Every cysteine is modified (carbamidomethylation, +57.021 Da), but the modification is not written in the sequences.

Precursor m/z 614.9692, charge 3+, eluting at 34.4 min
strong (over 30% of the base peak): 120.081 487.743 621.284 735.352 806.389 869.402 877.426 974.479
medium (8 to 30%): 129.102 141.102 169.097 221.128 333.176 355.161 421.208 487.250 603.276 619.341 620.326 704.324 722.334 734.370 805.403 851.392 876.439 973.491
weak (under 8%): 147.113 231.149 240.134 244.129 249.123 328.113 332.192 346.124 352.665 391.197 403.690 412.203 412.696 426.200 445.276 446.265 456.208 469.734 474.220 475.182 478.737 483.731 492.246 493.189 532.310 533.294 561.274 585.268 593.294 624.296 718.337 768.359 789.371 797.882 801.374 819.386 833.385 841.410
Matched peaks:
  120.081 immonium F
  869.402 b_7
  621.284 b_5
  722.334 b_6
  487.250 y_10++
  221.128 a_2
  704.324 b_6-H2O
  805.403 y_8
  603.276 b_5-H2O
  851.392 b_7-H2O
  973.491 y_10
  355.161 internal PAAD
  876.439 y_9
  129.102 y_1-H2O
  619.341 y_6
  734.370 y_7
  240.134 internal PAA
  474.220 internal KDET
  492.246 b_4
  391.197 internal FKD
  249.123 b_2
  147.113 y_1
  593.294 a_5
  332.192 y_3
  493.189 internal DETF
  426.200 b_7-H2O++
  328.113 internal DET-H2O
  346.124 internal DET
  841.410 a_7
  478.737 y_10-NH3++
  532.310 y_5
  483.731 b_8++
  352.665 b_6-H2O++
  445.276 y_4
Best match: TFKDETFPAADSSIGQK isolated at M+1 (confidence 45%); alternatively TFKDETFPAADSSIGQ[Deamidated]K (confidence 40%)
The extra dalton could be deamidation or an isotope peak.
Source protein: Calpain-13 (CAPN13, Q6MZZ7)

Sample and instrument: The sample was obtained from Homo sapiens. The digest was prepared with trypsin. Fragmentation method: HCD.